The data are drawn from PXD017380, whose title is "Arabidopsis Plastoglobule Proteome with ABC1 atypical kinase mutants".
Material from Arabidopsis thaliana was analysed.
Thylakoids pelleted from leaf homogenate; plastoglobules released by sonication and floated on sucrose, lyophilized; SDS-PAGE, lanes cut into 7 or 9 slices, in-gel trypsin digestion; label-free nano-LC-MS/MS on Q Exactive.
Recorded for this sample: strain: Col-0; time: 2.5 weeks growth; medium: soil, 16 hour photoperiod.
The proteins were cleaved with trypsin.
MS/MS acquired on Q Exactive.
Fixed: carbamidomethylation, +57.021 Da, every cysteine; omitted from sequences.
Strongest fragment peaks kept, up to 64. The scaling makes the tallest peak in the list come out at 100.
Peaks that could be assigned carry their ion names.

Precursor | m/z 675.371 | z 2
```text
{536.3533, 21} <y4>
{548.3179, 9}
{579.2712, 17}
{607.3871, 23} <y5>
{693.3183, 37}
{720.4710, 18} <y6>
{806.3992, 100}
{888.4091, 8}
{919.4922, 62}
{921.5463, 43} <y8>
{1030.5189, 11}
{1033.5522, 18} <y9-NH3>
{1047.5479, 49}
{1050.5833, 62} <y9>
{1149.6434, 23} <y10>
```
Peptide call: AEVENSIAYLLK, probability 99%
Modifications: none | Elemental formula: C61H100N14O20 | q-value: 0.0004 | Observed mass: 1348.727 Da | Residues the ladder does not order: A1-E2, N5-S6, Y9-K12